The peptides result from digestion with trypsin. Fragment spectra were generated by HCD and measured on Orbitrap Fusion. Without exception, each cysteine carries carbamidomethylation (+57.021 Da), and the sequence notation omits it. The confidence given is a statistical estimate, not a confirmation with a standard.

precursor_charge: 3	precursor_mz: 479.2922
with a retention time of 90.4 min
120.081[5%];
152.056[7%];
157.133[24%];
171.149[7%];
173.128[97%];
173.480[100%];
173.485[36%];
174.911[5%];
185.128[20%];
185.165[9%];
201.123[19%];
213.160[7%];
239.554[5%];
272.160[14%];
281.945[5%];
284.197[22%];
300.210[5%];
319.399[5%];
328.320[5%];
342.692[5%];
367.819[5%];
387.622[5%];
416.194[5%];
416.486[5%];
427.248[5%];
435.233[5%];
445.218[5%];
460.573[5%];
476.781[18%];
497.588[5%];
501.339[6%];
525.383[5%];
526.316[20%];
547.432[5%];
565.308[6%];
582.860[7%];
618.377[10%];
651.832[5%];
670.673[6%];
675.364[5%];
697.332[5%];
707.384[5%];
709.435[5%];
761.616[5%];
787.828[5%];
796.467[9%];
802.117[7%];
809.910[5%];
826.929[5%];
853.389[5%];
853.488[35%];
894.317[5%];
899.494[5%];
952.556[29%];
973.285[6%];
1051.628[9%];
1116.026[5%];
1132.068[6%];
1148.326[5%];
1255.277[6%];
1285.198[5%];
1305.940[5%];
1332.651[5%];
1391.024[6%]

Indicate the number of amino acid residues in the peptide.
A total of 15 residues.

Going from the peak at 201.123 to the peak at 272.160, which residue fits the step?
The residue matching the gap of 71.037 is alanine (A), residue mass 71.037.

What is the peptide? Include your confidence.
SIALVVGSAHLAGLK
Conf.: 99%

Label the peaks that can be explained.
y5 = 501.339, y7 = 709.435, y8 = 796.467, y9 = 853.488, y9++ = 427.248, y10 = 952.556, y10++ = 476.781, y11 = 1051.628, y11++ = 526.316, y12++ = 582.860, y13++ = 618.377, b2 = 201.123, b3 = 272.160, a2 = 173.128, int ALV = 284.197

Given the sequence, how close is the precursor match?
The theoretical m/z is 479.2926, which gives an error of -0.7 ppm.

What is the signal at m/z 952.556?
The identity of the m/z 952.556 peak is y10: the last 10 residues (VGSAHLAGLK), charge 1+.

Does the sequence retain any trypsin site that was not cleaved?
It has none.